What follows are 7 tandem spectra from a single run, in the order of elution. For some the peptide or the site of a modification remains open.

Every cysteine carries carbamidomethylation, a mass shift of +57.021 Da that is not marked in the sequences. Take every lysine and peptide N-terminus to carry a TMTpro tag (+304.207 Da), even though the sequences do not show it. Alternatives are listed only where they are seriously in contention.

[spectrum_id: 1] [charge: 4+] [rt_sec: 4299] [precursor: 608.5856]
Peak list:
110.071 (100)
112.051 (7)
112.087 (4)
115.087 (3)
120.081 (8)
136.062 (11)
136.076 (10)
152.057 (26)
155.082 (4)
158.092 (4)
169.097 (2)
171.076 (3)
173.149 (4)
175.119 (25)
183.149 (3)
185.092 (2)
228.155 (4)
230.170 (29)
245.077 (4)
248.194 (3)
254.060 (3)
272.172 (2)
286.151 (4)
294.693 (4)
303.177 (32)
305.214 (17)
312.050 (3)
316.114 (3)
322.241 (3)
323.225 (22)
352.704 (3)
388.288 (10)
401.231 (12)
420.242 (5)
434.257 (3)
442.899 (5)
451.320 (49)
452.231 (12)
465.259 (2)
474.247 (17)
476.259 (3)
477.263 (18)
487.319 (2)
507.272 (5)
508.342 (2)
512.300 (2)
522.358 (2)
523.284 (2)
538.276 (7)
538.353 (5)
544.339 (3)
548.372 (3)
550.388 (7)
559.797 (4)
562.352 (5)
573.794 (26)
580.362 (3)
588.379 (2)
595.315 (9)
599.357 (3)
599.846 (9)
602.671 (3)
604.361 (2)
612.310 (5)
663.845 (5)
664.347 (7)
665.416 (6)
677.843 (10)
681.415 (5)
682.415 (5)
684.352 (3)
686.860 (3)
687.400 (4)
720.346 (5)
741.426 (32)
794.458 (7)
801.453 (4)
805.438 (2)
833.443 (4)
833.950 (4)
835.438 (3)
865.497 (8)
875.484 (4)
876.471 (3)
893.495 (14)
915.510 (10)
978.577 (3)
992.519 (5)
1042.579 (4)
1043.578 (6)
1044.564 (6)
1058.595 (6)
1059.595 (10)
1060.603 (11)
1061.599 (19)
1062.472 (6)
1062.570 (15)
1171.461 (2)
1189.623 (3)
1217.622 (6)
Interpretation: RNEQN(deam)GAAAHVIAEDVK [0.85] / RN(deam)EQNGAAAHVIAEDVK [0.10]
Modifications: deamidation on N5 | Neutral mass: 2430.313 Da
Ions assigned (top candidate): immonium H 110.071 | immonium R-NH3 112.087 | intact tag 305.214 | AED internal 316.114 | b3 2+ 352.704 | y1 451.320 | b10 3+ 452.231 | b5 2+ 474.247 | b7 2+ 538.276 | y2 550.388 | b8 2+ 573.794 | y3 665.416 | b10 2+ 677.843 | y4 794.458 | y5 865.497 | y6 978.577 | a9 1189.623 | b9 1217.622

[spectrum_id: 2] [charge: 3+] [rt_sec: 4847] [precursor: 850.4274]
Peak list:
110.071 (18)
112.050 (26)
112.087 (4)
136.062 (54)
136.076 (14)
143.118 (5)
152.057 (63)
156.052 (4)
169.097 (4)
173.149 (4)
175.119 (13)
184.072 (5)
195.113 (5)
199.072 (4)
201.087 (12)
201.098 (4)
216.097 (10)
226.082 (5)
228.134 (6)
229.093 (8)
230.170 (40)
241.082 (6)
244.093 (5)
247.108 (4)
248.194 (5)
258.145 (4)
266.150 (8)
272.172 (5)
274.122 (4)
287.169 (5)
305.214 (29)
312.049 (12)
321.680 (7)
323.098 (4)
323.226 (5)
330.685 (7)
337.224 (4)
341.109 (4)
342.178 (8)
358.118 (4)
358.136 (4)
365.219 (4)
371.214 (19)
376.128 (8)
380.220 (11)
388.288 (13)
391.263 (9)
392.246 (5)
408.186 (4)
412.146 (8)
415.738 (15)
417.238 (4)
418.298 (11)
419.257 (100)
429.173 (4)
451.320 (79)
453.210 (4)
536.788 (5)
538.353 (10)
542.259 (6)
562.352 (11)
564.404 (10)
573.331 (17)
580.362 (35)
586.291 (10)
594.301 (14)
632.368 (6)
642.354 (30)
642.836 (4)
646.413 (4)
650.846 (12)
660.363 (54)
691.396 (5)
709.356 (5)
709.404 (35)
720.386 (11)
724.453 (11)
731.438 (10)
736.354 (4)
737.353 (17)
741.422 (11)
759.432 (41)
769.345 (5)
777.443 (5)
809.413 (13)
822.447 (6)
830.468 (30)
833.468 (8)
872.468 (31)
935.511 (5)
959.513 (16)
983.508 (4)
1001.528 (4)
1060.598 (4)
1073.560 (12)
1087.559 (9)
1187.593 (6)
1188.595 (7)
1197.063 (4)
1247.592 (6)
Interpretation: NPGSVAENNLCSQYEEK via the M+2 peak [0.99]
Modifications: only the fixed ones | Neutral mass: 2548.260 Da (M+2 peak)
Ions assigned: immonium Y 136.076 | AE internal 201.087 | NN-CO internal 201.098 | SQ internal 216.097 | EN-H2O internal 226.082 | NL internal 228.134 | NN internal 229.093 | EN internal 244.093 | SVA internal 258.145 | LC internal 274.122 | intact tag 305.214 | NNL internal 342.178 | CSQ-H2O internal 358.118 | ENN internal 358.136 | CSQ internal 376.128 | a1 391.263 | b1 419.257 | AENN internal 429.173 | y1 451.320 | y2-H2O 562.352 | b3 573.331 | y2 580.362 | a4 632.368 | b4-H2O 642.354 | b4 660.363 | y3-H2O 691.396 | y3 709.404 | a5 731.438 | b5-H2O 741.422 | b5 759.432 | b6 830.468 | y4 872.468 | b7 959.513 | y5-NH3 983.508 | b8 1073.560 | y6 1087.559 | b9 1187.593 | b9 isotope 1188.595 | y7 1247.592

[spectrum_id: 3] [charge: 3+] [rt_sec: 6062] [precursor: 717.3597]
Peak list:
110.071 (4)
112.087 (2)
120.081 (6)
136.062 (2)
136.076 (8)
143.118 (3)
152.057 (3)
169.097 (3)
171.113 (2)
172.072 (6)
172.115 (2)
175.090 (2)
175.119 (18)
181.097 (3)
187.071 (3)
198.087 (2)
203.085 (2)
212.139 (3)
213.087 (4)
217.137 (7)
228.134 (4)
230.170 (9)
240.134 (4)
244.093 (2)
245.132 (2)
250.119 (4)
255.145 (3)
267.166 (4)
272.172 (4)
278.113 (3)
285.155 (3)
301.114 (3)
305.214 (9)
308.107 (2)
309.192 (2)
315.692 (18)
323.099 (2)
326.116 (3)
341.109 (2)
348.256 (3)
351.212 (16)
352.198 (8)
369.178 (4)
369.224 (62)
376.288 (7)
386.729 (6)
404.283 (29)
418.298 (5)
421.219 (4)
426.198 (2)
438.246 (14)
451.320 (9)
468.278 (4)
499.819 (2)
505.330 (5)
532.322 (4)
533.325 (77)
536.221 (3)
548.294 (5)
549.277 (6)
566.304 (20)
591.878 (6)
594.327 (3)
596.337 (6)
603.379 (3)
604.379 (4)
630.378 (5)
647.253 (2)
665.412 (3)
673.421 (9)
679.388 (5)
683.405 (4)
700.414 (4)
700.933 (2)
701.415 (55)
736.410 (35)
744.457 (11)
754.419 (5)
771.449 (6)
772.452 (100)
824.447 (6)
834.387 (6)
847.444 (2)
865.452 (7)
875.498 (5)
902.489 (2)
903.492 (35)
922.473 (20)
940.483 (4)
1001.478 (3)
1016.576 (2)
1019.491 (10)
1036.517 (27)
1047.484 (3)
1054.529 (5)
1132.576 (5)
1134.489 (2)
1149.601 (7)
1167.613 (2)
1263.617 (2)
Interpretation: VEPAAMLNGEGLQS(ph)PPR [0.99]
Modifications: phosphorylation on S14 | Neutral mass: 2149.057 Da
Ions assigned: immonium R-NH3 112.087 | GL-CO internal 143.118 | PA internal 169.097 | GL internal 171.113 | NG internal 172.072 | AM-CO internal 175.090 | y1 175.119 | GE internal 187.071 | AM internal 203.085 | ML-CO internal 217.137 | LN internal 228.134 | PAA internal 240.134 | GEG internal 244.093 | ML internal 245.132 | y2-NH3 255.145 | y2 272.172 | LNG internal 285.155 | NGE internal 301.114 | intact tag 305.214 | y3-H2O 351.212 | y3-NH3 352.198 | EPAA internal 369.178 | y3 369.224 | a1 376.288 | b1 404.283 | y4-H3PO4 438.246 | a2 505.330 | b2 533.325 | y4 536.221 | y5-H3PO4 566.304 | b3 630.378 | y5-NH3 647.253 | a4 673.421 | y6-H3PO4 679.388 | b4-H2O 683.405 | b4 701.415 | y7-H3PO4 736.410 | a5 744.457 | b5 772.452 | y7 834.387 | y8-H3PO4 865.452 | a6 875.498 | b6 903.492 | y9-H3PO4 922.473 | b7 1016.576 | y10-H3PO4 1036.517 | y10 1134.489 | y11-H3PO4 1149.601

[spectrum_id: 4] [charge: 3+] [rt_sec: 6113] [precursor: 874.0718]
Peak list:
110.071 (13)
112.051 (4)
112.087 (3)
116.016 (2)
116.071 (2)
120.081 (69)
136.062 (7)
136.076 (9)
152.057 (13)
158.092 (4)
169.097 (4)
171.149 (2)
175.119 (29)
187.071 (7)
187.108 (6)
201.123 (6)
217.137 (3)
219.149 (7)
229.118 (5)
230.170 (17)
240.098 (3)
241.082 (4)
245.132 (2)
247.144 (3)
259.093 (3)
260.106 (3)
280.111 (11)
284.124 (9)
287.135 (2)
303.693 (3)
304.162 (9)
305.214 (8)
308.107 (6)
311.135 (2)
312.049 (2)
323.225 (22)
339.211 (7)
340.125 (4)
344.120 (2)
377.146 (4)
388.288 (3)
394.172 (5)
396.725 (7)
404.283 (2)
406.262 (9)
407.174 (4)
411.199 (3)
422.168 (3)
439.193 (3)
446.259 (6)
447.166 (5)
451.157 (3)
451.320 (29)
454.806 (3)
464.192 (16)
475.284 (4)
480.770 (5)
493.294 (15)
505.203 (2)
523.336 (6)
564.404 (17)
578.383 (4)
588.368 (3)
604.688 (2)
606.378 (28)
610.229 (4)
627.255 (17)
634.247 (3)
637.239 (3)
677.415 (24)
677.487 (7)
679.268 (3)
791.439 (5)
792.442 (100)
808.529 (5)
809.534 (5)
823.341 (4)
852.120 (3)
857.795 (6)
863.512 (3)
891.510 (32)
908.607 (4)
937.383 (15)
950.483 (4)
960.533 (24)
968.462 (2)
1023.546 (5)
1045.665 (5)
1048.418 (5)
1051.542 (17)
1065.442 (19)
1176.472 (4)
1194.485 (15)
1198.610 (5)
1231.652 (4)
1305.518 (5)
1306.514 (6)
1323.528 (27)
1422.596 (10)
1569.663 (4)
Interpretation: TSLADVCFVEEQNN(-nh3)VYCER [0.60] / TSLADVCFVEEQN(-nh3)NVYCER [0.15]
Neutral mass: 2619.194 Da
Ions assigned (top candidate): immonium R-NH3 112.087 | immonium F 120.081 | immonium Y 136.076 | y1-NH3 158.092 | y1 175.119 | AD internal 187.071 | SL internal 201.123 | FV-CO internal 219.149 | VE internal 229.118 | EE-H2O internal 241.082 | FV internal 247.144 | EE internal 259.093 | VC internal 260.106 | CF-CO internal 280.111 | y2-NH3 287.135 | y2 304.162 | intact tag 305.214 | CF internal 308.107 | NN(-nh3)V internal 311.135 | QNN(-nh3) internal 340.125 | b1 406.262 | VCF internal 407.174 | QNN(-nh3)V internal 439.193 | y3-NH3 447.166 | y3 464.192 | b2-H2O 475.284 | b2 493.294 | a3 578.383 | b3-H2O 588.368 | b3 606.378 | y4-NH3 610.229 | y4 627.255 | b4 677.415 | b5 792.442 | y6 823.341 | a6 863.512 | b6 891.510 | y7 937.383 | a7 1023.546 | y8-NH3 1048.418 | b7 1051.542 | y8 1065.442 | y9-H2O 1176.472 | y9 1194.485 | b8 1198.610 | y10-H2O 1305.518 | y10-H2O isotope 1306.514 | y10 1323.528 | y11 1422.596 | y12 1569.663

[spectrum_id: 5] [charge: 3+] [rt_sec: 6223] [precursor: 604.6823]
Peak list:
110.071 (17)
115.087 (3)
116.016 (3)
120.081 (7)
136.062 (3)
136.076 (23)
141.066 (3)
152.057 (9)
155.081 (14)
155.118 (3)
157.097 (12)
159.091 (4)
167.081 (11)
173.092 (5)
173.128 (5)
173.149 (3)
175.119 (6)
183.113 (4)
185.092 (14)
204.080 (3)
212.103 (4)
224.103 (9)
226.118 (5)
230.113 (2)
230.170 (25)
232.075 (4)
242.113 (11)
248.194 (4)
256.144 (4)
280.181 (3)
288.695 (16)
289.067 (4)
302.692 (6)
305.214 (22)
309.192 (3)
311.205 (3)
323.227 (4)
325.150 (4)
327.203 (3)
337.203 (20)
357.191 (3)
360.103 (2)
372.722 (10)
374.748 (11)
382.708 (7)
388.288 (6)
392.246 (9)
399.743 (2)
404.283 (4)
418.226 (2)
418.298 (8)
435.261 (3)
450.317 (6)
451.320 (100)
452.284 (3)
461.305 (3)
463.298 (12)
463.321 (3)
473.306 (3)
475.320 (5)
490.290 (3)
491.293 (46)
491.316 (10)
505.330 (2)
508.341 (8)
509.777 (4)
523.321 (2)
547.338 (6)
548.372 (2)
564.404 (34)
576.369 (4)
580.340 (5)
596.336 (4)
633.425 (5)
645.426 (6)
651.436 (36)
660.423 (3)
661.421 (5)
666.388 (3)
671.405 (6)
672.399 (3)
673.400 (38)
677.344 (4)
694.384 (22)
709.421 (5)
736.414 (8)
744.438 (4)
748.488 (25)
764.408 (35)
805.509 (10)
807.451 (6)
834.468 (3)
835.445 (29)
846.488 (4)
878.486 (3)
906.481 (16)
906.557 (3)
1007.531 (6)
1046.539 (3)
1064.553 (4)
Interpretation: WLCAATGPSIK [0.99]
Modifications: only the fixed ones | Neutral mass: 1811.025 Da
Ions assigned: GP internal 155.081 | PS-CO internal 157.097 | immonium W 159.091 | PS-H2O internal 167.081 | AT internal 173.092 | PS internal 185.092 | CA-CO internal 204.080 | ATG-H2O internal 212.103 | GPS-H2O internal 224.103 | ATG internal 230.113 | CA internal 232.075 | GPS internal 242.113 | intact tag 305.214 | y4 2+ 374.748 | y1 451.320 | a1 463.298 | b1 491.293 | y2 564.404 | y3-H2O 633.425 | y3 651.436 | a3 736.414 | y4 748.488 | b3 764.408 | y5 805.509 | a4 807.451 | b4 835.445 | a5 878.486 | b5 906.481 | y6 906.557 | b6 1007.531 | b7-H2O 1046.539 | b7 1064.553

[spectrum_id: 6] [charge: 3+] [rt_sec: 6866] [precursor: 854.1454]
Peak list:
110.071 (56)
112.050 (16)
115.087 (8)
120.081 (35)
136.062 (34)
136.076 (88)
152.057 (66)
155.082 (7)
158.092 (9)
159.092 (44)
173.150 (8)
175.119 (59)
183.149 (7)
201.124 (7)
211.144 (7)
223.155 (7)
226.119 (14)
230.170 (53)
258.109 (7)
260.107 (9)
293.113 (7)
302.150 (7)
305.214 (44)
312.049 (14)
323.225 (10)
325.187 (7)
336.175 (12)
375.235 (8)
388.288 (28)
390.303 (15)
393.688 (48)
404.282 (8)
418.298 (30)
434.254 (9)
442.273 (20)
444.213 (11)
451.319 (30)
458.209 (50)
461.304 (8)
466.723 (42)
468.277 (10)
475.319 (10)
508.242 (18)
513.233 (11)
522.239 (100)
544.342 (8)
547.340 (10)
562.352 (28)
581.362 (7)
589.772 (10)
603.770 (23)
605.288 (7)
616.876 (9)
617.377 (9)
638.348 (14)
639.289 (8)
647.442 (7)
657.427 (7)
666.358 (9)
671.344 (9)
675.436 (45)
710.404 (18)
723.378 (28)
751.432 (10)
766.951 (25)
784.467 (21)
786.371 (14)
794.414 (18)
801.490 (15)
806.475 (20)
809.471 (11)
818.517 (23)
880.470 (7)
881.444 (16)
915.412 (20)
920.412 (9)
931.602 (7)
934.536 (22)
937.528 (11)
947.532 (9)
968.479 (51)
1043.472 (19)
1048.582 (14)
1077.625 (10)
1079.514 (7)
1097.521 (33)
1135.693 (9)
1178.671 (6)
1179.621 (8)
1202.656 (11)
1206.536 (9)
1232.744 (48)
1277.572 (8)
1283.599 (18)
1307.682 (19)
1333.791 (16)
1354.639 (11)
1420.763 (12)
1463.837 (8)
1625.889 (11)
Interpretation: LGSLMQYETPGFLPNKR via the M+1 peak [0.99]
Modifications: only the fixed ones | Neutral mass: 2559.414 Da (M+1 peak)
Ions assigned: immonium F 120.081 | immonium Y 136.076 | y1-NH3 158.092 | y1 175.119 | PGF internal 302.150 | intact tag 305.214 | LPN internal 325.187 | a1 390.303 | b1 418.298 | b2 475.319 | b3-H2O 544.342 | b3 562.352 | y8 2+ 616.876 | y8 2+ isotope 617.377 | a4 647.442 | b4-H2O 657.427 | b4 675.436 | y4-NH3 801.490 | b5 806.475 | y4 818.517 | y5 931.602 | b6 934.536 | y7 1135.693 | y8 1232.744 | y9 1333.791 | y11 1625.889

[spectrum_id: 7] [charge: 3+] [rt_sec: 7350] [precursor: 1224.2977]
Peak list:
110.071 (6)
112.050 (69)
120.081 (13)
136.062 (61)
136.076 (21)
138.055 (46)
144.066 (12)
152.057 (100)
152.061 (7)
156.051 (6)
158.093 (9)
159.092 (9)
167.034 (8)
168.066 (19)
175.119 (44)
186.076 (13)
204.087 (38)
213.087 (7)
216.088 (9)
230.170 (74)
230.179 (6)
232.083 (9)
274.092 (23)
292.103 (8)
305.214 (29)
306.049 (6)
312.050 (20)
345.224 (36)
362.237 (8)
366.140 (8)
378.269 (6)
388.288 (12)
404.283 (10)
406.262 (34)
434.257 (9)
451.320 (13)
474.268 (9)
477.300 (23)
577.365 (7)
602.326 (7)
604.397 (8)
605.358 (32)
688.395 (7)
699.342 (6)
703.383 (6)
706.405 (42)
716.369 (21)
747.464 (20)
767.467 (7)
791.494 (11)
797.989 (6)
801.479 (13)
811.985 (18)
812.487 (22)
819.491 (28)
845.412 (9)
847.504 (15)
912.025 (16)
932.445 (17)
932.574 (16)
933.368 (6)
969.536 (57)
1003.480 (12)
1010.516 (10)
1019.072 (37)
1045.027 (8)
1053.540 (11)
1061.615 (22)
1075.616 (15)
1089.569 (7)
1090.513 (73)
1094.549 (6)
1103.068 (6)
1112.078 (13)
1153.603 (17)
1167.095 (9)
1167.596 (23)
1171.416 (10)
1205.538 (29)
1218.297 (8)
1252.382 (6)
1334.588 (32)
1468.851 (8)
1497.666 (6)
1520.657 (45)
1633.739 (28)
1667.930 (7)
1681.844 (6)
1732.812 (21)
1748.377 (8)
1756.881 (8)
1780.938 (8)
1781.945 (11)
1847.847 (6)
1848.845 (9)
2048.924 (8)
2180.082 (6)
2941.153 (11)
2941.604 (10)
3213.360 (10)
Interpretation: TAQTILEKEAEDVIWEDSASENQEGLR via the M+1 peak [0.99]
Modifications: only the fixed ones | Neutral mass: 3669.871 Da (M+1 peak)
Ions assigned: y1-NH3 158.093 | immonium W 159.092 | y1 175.119 | intact tag 305.214 | y3 345.224 | a1 378.269 | b1 406.262 | y4 474.268 | b2 477.300 | a3 577.365 | y5 602.326 | b3 605.358 | b4-H2O 688.395 | y6-NH3 699.342 | b4 706.405 | y6 716.369 | b8 2+ 747.464 | a5 791.494 | b5-H2O 801.479 | b9 2+ 811.985 | b9 2+ isotope 812.487 | b5 819.491 | y7 845.412 | b10 2+ 847.504 | b11 2+ 912.025 | y8 932.445 | b6 932.574 | b12 2+ 969.536 | y9 1003.480 | b13 2+ 1019.072 | b7 1061.615 | b14 2+ 1075.616 | y10 1090.513 | y11 1205.538 | parent-NH3 3+ 1218.297 | y12 1334.588 | y13 1520.657 | y14 1633.739 | y15 1732.812 | b26 2+ 1748.377 | y16 1847.847 | y16 isotope 1848.845

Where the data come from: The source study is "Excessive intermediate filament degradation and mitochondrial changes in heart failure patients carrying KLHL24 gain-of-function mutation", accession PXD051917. The sample was taken from Homo sapiens. The proteins underwent trypsin digestion. Instrument and fragmentation method: Orbitrap Exploris 480, HCD.